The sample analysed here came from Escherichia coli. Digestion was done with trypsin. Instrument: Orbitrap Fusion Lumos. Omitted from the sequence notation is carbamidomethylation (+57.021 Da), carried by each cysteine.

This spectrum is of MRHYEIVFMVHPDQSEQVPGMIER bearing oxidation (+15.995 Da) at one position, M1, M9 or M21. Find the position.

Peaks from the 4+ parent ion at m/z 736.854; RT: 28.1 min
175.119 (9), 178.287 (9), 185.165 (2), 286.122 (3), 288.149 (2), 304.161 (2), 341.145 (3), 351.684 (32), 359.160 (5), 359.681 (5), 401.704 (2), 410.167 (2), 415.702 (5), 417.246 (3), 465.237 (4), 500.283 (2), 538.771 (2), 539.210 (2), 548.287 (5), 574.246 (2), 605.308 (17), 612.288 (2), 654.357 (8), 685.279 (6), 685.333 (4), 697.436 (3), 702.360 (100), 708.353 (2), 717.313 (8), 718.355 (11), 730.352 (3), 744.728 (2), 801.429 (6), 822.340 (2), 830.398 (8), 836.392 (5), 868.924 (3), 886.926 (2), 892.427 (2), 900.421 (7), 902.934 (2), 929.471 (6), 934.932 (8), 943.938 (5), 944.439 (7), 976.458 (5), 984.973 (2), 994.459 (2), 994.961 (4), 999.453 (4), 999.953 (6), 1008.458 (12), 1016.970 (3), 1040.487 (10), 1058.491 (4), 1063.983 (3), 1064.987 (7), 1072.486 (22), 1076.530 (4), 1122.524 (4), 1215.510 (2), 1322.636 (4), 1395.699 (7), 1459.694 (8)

The modification must be on M9, not on M1, to fit b6++ at 415.702, b5+ at 717.313 and b6+ at 830.398. The observation of y6++ at 351.684, y6+ at 702.360 and b17++ at 1072.486 is consistent with M9 and inconsistent with M21. Site: M9. Peptide: MRHYEIVFM(ox)VHPDQSEQVPGMIER.

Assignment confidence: 99%
Assignments:
y1+: 175.119
y2+: 304.161
y3+: 417.246
y4+: 548.287
y5+: 605.308
y6+: 702.360
y6++: 351.684
y7+: 801.429
y16++: 934.932
b2+: 288.149
b5+: 717.313
b5++: 359.160
b6+: 830.398
b6++: 415.702
b7+: 929.471
b7++: 465.237
b8+: 1076.530
b8++: 538.771
b9++: 612.288
b10+: 1322.636
b11+: 1459.694
b11++: 730.352
b13++: 836.392
b14++: 900.421
b15++: 943.938
b16++: 1008.458
b17++: 1072.486
y6-NH3+: 685.333
y16-CH4SO++: 902.934
b11-CH4SO+: 1395.699
b16-H2O++: 999.453
b16-NH3++: 999.953
b17-NH3++: 1063.983
PGM internal: 286.122
PDQ internal: 341.145
PDQSEQ internal: 685.279
b15++ isotope: 944.439